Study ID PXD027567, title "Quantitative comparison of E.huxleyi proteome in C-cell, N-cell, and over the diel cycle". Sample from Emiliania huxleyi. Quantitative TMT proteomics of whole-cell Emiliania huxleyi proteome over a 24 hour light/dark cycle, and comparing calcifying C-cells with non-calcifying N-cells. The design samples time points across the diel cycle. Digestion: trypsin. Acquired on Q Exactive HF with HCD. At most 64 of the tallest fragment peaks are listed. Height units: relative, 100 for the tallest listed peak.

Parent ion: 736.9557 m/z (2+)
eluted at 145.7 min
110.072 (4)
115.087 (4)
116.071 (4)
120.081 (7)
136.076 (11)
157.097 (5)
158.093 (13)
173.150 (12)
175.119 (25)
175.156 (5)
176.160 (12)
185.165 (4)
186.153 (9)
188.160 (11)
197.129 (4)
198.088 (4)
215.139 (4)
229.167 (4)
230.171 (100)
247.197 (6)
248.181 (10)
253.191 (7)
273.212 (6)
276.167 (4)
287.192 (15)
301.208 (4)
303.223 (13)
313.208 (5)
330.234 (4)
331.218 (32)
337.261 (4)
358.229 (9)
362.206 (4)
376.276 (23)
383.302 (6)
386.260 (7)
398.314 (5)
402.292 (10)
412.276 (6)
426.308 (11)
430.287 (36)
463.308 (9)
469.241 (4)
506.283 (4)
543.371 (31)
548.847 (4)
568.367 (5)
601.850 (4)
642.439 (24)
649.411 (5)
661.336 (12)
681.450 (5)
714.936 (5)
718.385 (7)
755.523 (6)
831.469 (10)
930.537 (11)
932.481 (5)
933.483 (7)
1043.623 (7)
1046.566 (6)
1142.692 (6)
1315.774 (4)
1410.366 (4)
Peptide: [TMT6plex]-TVLVIGGTGTLGR, firm, 99%
Molecular formula: C62[13C]4H118N17[15N]O19
Monoisotopic mass: 1471.8925 Da
Error: +2.9 ppm
Backbone bonds with an ion: 6 of 12
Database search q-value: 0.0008
Protein match: Hypothetical chloroplast RF39 (ycf39, Q4G340)
Protein's organism: Emiliania huxleyi
Observed mass: 1471.897 Da
Fragment assignments:
230.171: intact tag
430.287: b2
331.218: b1
543.371: b3
175.119: y1
642.439: b4
303.223: a1
158.093: y1-NH3
930.537: y10
402.292: a2
831.469: y9
718.385: y8
1043.623: y11
412.276: b2-H2O
755.523: b5
1142.692: y12